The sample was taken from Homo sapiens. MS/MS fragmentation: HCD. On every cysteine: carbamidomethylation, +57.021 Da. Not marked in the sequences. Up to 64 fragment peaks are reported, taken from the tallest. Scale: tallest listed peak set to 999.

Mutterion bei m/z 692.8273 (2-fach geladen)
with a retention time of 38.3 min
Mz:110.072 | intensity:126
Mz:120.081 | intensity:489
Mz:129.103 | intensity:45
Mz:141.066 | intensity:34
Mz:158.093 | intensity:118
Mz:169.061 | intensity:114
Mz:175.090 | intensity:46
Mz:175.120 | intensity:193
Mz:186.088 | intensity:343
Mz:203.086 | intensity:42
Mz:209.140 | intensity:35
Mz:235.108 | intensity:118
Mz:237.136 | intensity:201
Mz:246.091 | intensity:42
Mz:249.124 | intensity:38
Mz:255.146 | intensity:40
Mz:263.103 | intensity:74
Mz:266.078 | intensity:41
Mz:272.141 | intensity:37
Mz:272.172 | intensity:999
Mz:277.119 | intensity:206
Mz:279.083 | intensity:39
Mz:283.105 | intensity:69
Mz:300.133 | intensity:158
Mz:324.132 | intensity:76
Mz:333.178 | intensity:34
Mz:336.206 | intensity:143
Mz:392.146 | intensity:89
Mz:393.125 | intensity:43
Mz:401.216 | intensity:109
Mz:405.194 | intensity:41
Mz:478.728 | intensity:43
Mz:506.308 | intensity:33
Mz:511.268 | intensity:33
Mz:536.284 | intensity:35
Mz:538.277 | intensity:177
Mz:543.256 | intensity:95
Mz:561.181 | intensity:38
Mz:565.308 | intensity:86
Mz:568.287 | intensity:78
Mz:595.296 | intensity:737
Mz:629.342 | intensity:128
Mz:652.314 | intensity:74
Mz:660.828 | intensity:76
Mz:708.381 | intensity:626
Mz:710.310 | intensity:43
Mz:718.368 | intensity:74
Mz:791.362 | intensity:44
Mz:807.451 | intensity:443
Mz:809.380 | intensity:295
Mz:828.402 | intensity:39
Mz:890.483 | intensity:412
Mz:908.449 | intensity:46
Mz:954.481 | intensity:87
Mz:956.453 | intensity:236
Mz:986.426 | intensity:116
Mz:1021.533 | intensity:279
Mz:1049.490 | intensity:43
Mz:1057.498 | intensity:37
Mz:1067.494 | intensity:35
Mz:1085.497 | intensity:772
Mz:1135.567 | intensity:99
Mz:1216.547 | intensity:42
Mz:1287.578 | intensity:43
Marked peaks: 110.07 is imm H; 158.09 is a2; 169.06 is b2-NH3; 175.12 is y1; 186.09 is b2; 246.09 is internal NM; 255.15 is y2-NH3; 272.17 is y2; 279.08 is internal MM[Oxidation]; 283.11 is b3-NH3; 300.13 is b3; 324.13 is internal GHE; 393.13 is internal NMM[Oxidation]; 401.22 is y3; 538.28 is y4; 561.18 is b5-NH3; 595.30 is y5; 660.83 is precursor-CH4SO++; 708.38 is y6; 807.45 is y7; 890.48 is y8-CH4SO; 954.48 is y8; 1021.53 is y9-CH4SO; 1049.49 is b10-CH4SO; 1135.57 is y10-CH4SO
Interpretation: NANMM[Oxidation]VLGHEPR
Conf.: highly likely, 95%
PTMs: oxidation on M5; Share of listed intensity explained: 57%; Protein: 26S proteasome non-ATPase regulatory subunit 14 (PSMD14, O00487); Residues: 164-175; Species: Homo sapiens; Residues whose order the peaks leave open: N1-A2